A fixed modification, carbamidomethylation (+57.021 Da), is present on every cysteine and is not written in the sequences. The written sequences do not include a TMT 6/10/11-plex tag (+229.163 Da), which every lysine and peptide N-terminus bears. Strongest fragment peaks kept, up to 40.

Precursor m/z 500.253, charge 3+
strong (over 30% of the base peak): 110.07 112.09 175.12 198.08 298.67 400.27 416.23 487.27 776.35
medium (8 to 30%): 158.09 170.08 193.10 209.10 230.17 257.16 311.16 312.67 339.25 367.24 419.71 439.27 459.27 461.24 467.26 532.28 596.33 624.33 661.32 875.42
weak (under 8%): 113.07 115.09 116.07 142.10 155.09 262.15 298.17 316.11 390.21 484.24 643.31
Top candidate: ADAHVDEAAQSR (99%)
Modifications: only the fixed ones
Molecular formula: C58[13C]4H100N19[15N]O23
Theoretical neutral mass: 1497.7375 Da
Share of listed intensity explained: 67%
Interpreted peaks: 110.07 = Imm-H, 112.09 = Imm-R-NH3, 158.09 = y1-NH3, 175.12 = y1, 209.10 = internal AH, 230.17 = intact tag, 262.15 = y2, 312.67 = b4^2, 316.11 = internal DEA, 390.21 = y3, 416.23 = b2, 419.71 = b6^2, 459.27 = a3, 461.24 = y4, 484.24 = b7^2, 487.27 = b3, 532.28 = y5, 596.33 = a4, 624.33 = b4, 643.31 = y6-H2O, 661.32 = y6, 776.35 = y7, 875.42 = y8

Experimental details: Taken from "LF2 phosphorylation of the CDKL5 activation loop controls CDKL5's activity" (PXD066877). Sample from Chlamydomonas reinhardtii. Sample conditions: method: TMT 6-plex, Q Exactive Plus. The enzyme used for digestion was trypsin. Fragmentation | HCD.